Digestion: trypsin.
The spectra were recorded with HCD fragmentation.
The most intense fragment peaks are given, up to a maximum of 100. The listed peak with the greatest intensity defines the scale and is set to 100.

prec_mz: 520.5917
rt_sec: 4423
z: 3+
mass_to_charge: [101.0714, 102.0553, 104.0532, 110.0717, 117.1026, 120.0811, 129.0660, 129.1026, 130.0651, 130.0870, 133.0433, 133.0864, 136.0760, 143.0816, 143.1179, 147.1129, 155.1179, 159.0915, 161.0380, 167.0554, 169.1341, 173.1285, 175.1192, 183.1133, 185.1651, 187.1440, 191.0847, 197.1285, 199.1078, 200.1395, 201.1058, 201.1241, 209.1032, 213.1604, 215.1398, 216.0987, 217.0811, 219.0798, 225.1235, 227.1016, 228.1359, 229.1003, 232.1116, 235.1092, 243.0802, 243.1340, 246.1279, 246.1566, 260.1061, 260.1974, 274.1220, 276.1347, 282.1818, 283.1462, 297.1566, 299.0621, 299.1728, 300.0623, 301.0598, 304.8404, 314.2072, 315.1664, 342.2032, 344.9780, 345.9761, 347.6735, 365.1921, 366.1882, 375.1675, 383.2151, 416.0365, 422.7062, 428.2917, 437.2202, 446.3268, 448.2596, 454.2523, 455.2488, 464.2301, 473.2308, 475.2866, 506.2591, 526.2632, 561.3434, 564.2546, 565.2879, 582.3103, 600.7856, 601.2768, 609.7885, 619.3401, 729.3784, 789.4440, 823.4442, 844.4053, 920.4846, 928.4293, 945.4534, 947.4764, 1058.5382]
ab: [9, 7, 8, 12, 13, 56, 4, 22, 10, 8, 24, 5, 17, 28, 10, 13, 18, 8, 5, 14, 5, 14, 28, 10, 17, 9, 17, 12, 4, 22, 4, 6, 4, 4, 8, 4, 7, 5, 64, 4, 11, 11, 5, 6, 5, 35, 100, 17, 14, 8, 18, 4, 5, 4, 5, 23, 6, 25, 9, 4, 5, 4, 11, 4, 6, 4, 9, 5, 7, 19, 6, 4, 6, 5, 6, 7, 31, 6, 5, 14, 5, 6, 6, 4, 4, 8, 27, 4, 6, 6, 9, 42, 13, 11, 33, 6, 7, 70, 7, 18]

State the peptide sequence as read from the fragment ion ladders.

Precursor record: m/z 520.5917 | charge 3+ | neutral mass 1558.753 Da.

y ladder from the C-terminus, baseline water + proton = 19.018:
y1 175.1192: +156.1014 = R
y2 246.1566: +71.0374 = A
y3 383.2151: +137.0585 = H
y4 454.2523: +71.0372 = A
y5 582.3103: +128.0580 = Q
y6 729.3784: +147.0681 = F
y7 844.4053: +115.0269 = D
y8 945.4534: +101.0481 = T
y9 1058.5382: +113.0848 = L/I
Taking the last y ion from MH+ leaves 501.22 = an unassigned stretch

b ladder from the N-terminus, baseline proton = 1.007:
b2 243.1340: +242.1267 = possibly E + L/I, or K + N (order not shown)
b3 342.2032: +99.0692 = V

Given the precursor mass, the b ion at 342.2032 and the y ion at 1058.5382 break bonds that are 160.03 apart: C(+57.02)

Reading, N- to C-terminus: [gap 242.1267]VC(cam)LTDFQAHAR (unresolved stretches are given as masses). Mass does not tell L from I, so L stands for either.

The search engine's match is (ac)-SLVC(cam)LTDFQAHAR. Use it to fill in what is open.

242.1267: (ac)-SL, 242.127 by calculation
Its calculated mass is 1558.756 Da, and the precursor gives 1558.753.

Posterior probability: 0.99
Peak assignments: 246.1279 [int(C(cam)L-CO)], 945.4534 [y8], 225.1235 [b2-H2O], 120.0811 [imm(F)], 729.3784 [y6], 243.1340 [b2], 844.4053 [y7], 454.2523 [y4], 175.1192 [y1], 582.3103 [y5], 133.0433 [imm(C(cam))], 383.2151 [y3], 1058.5382 [y9], 274.1220 [int(C(cam)L)], 185.1651 [int(LV-CO)], 246.1566 [y2], 260.1061 [int(VC(cam))], 473.2308 [y8++], 110.0717 [imm(H)], 342.2032 [b3], 365.1921 [y6++], 101.0714 [imm(Q)], 215.1398 [a2], 565.2879 [y5-NH3], 102.0553 [a1], 375.1675 [int(C(cam)LT)], 217.0811 [int(TD)], 928.4293 [y8-NH3], 609.7885 [y10++], 601.2768 [y10-NH3++], 366.1882 [y3-NH3], 232.1116 [int(VC(cam)-CO)], 464.2301 [y8-H2O++], 314.2072 [a3], 422.7062 [y7++], 600.7856 [y10-H2O++], 213.1604 [int(LV)], 276.1347 [int(FQ)], 209.1032 [int(AH)], 283.1462 [y5-NH3++]